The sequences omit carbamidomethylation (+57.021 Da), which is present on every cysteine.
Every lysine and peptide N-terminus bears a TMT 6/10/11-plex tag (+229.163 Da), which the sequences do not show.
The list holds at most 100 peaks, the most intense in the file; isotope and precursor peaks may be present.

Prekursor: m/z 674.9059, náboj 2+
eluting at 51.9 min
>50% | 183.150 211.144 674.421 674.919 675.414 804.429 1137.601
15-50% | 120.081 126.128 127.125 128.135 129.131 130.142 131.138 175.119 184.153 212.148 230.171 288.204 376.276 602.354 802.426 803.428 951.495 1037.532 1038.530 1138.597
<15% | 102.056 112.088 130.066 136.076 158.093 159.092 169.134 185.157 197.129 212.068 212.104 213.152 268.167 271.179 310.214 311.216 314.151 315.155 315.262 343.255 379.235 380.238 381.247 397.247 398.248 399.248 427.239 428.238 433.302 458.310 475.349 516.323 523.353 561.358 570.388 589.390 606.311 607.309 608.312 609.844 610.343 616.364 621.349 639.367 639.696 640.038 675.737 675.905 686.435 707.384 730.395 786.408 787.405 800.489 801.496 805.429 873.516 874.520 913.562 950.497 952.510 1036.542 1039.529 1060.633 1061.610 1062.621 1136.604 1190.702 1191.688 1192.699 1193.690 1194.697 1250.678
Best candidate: LYDLVIDLR
Assignment confidence: 0.90
Modified residues: only the fixed ones; Error: +0.6 ppm
Peaks accounted for: y1 = 175.119, y2 = 288.204, b1 = 343.255, b3 = 621.349, b7 = 1061.610, y1-17 = 158.093, y2-17 = 271.179, a1 = 315.262, R-17 immonium = 112.088, Y immonium = 136.076, cleaved tag = 230.171, reporter ion = 126.128, reporter ion = 127.125, reporter ion = 128.135, reporter ion = 129.131, reporter ion = 130.142, reporter ion = 131.138, b7 iso1 = 1062.621

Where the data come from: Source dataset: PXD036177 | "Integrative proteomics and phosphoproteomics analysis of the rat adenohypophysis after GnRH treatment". Sample organism: Rattus norvegicus. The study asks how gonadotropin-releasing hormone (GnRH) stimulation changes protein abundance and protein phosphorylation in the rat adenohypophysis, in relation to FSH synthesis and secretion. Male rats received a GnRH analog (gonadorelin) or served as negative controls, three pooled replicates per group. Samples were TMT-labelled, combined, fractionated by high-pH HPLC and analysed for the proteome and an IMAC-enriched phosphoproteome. Recorded for this sample: material: adenohypophysis; multiplexed conditions: negative control and GnRH (gonadorelin) treated. Cleavage enzyme: trypsin. The mass spectrometer used was Q Exactive HF, with HCD as the fragmentation method.